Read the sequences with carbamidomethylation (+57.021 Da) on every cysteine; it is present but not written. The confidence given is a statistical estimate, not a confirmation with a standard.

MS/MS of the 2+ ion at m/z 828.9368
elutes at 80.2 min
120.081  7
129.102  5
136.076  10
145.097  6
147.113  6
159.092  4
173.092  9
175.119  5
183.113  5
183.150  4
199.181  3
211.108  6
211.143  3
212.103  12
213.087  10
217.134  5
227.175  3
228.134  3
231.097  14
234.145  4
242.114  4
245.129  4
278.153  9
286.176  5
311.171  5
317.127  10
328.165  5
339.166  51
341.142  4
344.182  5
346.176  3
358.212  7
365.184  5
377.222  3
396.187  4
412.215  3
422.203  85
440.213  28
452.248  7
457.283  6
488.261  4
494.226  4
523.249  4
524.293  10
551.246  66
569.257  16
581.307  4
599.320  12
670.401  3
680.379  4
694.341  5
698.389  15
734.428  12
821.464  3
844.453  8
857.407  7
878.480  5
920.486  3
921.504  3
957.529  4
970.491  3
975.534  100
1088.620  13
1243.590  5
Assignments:
  975.534 y9
  422.203 b4-18
  551.246 b5-18
  339.166 b3
  440.213 b4
  569.257 b5
  231.097 internal-TE
  1088.620 y10
  599.320 internal-PGSPIF
  734.428 y6
  213.087 internal-TE-18
  524.293 y4
  278.153 y2
  120.081 F immonium
  452.248 internal-PGSPI
  358.212 internal-PIF
  457.283 internal-PIFV
  147.113 y1
  211.108 b2
  183.113 a2
  344.182 internal-TEI
  129.102 y1-18
  878.480 y8
  311.171 a3
  957.529 y9-18
  242.114 internal-PGS
  183.150 internal-IP-28
  228.134 internal-VQ
  377.222 y3
  211.143 internal-IP
  821.464 y7
Interpretation: (-17.03)-QVQTEIPGSPIFVMK [high]
Elemental formula: C76H121N17O22S
Matched intensity: 75%
Bond coverage: 12 of 14
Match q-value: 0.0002
Source protein: Acetyl-CoA carboxylase (PSYICH_LOCUS350, A0A9P0CJ11)
Protein positions: 408-422
Measured neutral mass: 1655.859 Da
Stretches of unproven order: Q1-V2, P10-I11

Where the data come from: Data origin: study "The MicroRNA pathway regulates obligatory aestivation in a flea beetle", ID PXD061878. organism=Psylliodes chrysocephalus. Conditions of this sample: material: whole body, adult females (pool of 4). The proteins underwent trypsin digestion. Spectra were recorded on Q Exactive using HCD fragmentation.